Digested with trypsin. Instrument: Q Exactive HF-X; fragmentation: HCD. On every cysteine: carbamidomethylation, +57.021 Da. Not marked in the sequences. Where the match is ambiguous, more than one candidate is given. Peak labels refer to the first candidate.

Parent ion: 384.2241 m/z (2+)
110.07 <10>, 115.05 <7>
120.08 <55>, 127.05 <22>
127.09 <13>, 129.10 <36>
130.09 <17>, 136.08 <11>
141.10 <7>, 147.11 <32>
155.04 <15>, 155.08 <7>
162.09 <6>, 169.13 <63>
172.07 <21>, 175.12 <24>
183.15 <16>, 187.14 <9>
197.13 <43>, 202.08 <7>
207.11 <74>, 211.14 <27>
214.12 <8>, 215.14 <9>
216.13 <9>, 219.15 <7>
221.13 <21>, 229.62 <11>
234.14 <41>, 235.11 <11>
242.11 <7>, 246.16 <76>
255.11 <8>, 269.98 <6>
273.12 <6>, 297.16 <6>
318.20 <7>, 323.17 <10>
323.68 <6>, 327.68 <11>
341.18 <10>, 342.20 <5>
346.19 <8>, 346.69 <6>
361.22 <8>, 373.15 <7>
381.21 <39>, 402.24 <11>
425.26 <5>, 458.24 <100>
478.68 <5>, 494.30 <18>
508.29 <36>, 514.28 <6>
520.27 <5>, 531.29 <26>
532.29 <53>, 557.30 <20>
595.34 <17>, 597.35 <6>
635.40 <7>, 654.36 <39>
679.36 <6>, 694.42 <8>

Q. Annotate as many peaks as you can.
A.
ion	m/z
y1	175.12
y2	246.16
y4	458.24
y4++	229.62
y5	557.30
y6	654.36
y6++	327.68
b2	211.14
a2	183.15

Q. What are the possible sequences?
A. IPVPDAR
Assignment confidence: 99%
Likely also present: GNTLFSK, 2+, precursor 383.71. Ions: y1 147.11, b2 172.07, y2 234.14, b3 273.12, y3 381.21, y4 494.30, y5 595.34